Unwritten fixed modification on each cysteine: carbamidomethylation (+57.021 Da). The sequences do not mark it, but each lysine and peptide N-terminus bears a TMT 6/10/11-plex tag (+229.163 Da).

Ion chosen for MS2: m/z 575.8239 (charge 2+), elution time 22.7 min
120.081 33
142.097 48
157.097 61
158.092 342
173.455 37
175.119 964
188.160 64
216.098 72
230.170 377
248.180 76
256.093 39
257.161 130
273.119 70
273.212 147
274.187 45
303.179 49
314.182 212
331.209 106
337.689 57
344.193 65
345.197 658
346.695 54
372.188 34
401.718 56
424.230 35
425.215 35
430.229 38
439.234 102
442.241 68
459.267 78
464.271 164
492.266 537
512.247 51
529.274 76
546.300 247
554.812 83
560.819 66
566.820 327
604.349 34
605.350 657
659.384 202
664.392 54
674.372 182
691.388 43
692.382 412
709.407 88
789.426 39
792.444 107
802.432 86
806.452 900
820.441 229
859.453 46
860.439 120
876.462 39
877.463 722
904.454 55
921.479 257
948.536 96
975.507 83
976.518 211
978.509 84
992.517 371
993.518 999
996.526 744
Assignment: DFLSQGVR
Posterior probability: 0.99
Calculated monoisotopic mass: 1149.6345 Da
Error: -1.1 ppm
Bonds covered: 7 of 7
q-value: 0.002
Residues whose order the peaks leave open: none
Explained peaks: 120.081 imm F, 157.097 GV internal, 158.092 y1-17, 175.119 y1, 216.098 SQ internal, 230.170 whole tag, 257.161 y2-17, 273.119 SQG internal, 274.187 y2, 314.182 y3-17, 331.209 y3, 345.197 b1, 372.188 SQGV internal, 442.241 y4-17, 459.267 y4, 464.271 a2, 492.266 b2, 529.274 y5-17, 546.300 y5, 566.820 prec-18^2+, 605.350 b3, 659.384 y6, 664.392 a4, 674.372 b4-18, 692.382 b4, 789.426 y7-17, 792.444 a5, 802.432 b5-18, 806.452 y7, 820.441 b5, 859.453 b6-18, 860.439 b6-17, 877.463 b6

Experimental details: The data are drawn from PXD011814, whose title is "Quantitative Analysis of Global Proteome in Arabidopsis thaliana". Organism of origin: Arabidopsis thaliana. Sample details: material: seedling. Peptides were produced with trypsin as the protease. Instrument = Q Exactive; fragmentation = HCD.